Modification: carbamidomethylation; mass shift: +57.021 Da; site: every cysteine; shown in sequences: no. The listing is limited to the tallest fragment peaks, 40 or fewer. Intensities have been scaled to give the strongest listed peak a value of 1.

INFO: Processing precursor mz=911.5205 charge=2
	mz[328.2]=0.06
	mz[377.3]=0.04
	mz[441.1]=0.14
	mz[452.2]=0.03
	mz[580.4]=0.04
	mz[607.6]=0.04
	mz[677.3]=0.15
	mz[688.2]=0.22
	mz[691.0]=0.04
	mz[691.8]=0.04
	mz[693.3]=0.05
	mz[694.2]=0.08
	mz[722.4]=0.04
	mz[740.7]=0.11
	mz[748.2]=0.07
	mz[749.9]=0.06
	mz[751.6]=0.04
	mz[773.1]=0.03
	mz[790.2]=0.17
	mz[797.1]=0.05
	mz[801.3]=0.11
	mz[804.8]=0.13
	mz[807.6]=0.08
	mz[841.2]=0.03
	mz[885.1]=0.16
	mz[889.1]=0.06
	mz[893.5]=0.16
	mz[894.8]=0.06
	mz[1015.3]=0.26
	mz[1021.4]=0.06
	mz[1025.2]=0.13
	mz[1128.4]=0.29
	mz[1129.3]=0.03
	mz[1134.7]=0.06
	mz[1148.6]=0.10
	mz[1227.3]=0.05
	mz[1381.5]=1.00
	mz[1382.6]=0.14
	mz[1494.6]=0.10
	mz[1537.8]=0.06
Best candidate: NVNLPGVIVDLPTLTEK, probability 99%
Chemical formula: C82H140N20O26; Precursor error: +0.9 ppm; Share of listed intensity explained: 68%; Cleavages seen: 8 of 16; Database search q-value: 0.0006; Residues whose order the peaks leave open: N1-V2, P5-V7, V9-D10, P12-L14, T15-K17
Ions assigned:
- 1381.5: y13
- 1128.4: y10
- 1015.3: y9
- 688.2: y6
- 790.2: b8-NH3
- 677.3: b7-NH3
- 441.1: b4
- 1382.6: y13 iso1
- 804.8: y15++
- 801.3: y7
- 1494.6: y14
- 807.6: b8
- 694.2: b7
- 1021.4: b10
- 328.2: b3
- 1134.7: b11
- 377.3: y3
- 1129.3: y10 iso1

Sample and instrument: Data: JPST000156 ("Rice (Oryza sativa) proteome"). The sample was sourced from Oryza sativa. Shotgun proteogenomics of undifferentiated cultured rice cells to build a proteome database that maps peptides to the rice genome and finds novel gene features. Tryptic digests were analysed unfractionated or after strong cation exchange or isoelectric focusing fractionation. Recorded for this sample: material: undifferentiated cultured cells; extract: tryptic digest. Proteins were cut into peptides with trypsin. The peptides were measured on LTQ Orbitrap. Fragment m/z values are accurate only to about 0.5.